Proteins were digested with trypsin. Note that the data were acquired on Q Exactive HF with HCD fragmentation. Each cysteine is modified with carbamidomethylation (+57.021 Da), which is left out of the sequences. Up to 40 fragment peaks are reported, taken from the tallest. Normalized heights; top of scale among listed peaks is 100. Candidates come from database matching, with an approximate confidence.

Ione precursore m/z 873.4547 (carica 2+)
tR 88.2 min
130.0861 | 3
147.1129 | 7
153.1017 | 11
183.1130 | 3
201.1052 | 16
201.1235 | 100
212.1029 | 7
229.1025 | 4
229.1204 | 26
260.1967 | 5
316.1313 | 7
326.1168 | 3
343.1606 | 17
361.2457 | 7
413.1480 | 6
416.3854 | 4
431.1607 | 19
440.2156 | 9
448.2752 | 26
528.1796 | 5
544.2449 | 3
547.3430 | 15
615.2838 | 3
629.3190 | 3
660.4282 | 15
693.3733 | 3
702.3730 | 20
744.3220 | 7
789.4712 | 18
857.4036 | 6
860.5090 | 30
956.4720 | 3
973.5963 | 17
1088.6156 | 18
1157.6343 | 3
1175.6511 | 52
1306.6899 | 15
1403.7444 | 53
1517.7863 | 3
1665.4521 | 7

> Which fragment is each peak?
{"y(1)": 147.1129, "y(2)": 260.1967, "y(3)": 361.2457, "y(4)": 448.2752, "y(5)": 547.3430, "y(6)": 660.4282, "y(7)": 789.4712, "y(8)": 860.5090, "y(9)": 973.5963, "y(10)": 1088.6156, "y(11)": 1175.6511, "y(12)": 1306.6899, "y(13)": 1403.7444, "y(13)^2": 702.3730, "y(14)": 1517.7863, "b(2)": 229.1204, "b(3)": 343.1606, "b(4)": 440.2156, "y(1)-NH3": 130.0861, "y(11)-H2O": 1157.6343, "y(13)-H2O^2": 693.3733, "a(2)": 201.1235, "internal PM-CO": 201.1052, "internal NP": 212.1029, "internal PM": 229.1025, "internal PMS": 316.1313, "internal PMSD": 431.1607, "internal PMSDL": 544.2449, "internal PMSDLA": 615.2838}

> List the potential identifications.
DINPMSDLAEIVSTIK (almost certain, 99%)